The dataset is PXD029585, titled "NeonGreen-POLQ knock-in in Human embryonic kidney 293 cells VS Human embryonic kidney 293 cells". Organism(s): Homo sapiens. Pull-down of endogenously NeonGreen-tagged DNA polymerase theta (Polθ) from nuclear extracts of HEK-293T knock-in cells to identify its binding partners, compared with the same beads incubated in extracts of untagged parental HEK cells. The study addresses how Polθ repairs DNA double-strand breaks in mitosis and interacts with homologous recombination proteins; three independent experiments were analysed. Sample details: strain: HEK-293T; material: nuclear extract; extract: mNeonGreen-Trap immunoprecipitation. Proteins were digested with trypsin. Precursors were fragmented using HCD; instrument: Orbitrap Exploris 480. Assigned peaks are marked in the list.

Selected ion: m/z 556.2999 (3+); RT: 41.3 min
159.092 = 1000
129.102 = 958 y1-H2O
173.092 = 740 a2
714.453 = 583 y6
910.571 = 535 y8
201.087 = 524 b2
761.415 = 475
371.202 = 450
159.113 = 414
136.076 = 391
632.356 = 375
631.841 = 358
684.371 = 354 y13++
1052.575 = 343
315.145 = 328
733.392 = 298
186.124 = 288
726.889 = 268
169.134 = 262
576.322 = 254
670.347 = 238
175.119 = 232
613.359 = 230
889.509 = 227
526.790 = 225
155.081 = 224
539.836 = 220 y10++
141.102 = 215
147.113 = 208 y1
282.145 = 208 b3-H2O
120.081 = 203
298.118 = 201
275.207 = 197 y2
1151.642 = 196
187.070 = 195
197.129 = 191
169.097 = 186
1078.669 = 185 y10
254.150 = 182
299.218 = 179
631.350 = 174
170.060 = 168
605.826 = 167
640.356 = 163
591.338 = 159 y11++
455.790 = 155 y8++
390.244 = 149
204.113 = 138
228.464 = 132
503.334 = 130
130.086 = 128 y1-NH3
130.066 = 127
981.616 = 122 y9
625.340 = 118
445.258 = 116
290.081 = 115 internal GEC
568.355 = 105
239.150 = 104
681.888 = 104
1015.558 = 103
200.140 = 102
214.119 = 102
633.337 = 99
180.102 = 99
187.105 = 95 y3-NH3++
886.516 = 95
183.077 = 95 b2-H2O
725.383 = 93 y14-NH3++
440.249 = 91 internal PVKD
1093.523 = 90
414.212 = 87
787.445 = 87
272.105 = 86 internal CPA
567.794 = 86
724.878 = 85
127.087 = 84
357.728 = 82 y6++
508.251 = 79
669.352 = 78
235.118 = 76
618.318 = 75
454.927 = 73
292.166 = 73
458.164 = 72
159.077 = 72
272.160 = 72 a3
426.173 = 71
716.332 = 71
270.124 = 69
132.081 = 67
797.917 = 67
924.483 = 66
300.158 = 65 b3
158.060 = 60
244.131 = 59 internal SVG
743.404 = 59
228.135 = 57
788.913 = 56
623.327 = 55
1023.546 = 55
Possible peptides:
1) [Acetyl]-ASVGECPAPVPVKDKK - very high
Mods: acetylation on the N-terminus; Monoisotopic mass: 1665.8760 Da; Mass error: +1.1 ppm; Matched intensity: 32%; Bonds covered: 9 of 15; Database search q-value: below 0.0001; Source protein: ATP synthase F(0) complex subunit f, mitochondrial (ATP5MF, P56134); Protein's organism: Homo sapiens; Stretches of unproven order: A1-S2, G4-E5, P9-V10, P11-D14